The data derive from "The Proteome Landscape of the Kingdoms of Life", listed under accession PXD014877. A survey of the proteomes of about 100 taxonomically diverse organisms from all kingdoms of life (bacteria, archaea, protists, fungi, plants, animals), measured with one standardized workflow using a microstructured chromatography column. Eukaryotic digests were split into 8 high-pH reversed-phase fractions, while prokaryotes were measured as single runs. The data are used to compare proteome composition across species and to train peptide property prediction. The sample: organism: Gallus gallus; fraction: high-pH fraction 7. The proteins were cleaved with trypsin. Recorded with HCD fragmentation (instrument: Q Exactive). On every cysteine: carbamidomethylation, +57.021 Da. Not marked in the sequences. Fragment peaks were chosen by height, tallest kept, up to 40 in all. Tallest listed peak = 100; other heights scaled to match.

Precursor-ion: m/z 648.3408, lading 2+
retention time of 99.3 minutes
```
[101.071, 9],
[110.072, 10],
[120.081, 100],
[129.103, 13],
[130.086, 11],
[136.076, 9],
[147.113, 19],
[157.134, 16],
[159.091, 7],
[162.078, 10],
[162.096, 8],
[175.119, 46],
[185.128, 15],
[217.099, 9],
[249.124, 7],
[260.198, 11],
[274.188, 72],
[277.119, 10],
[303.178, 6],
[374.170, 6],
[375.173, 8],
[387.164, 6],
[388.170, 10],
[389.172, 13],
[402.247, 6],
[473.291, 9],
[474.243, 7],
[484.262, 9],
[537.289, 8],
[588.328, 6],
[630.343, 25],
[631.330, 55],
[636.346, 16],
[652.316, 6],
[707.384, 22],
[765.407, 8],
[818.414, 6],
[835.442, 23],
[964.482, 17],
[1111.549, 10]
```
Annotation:
| m/z | ion |
|---|---|
| 101.071 | imm. Q |
| 120.081 | imm. F |
| 136.076 | imm. Y |
| 157.134 | a2 |
| 175.119 | y1 |
| 185.128 | b2 |
| 249.124 | int(FE-CO) |
| 277.119 | int(FE) |
| 303.178 | y2 |
| 402.247 | y3 |
| 636.346 | y5 |
| 707.384 | y6 |
| 818.414 | y7-NH3 |
| 835.442 | y7 |
| 964.482 | y8 |
| 1111.549 | y9 |
ID: ALFEQAYAVQR (prob. 0.99)
Modified residues: none; Matched intensity: 48%; Bond coverage: 8 of 10; Protein: Glutathione synthetase (GSS, A0A8V0ZV37); Protein's organism: Gallus gallus; Stretches of unproven order: A1-L2, Y7-A8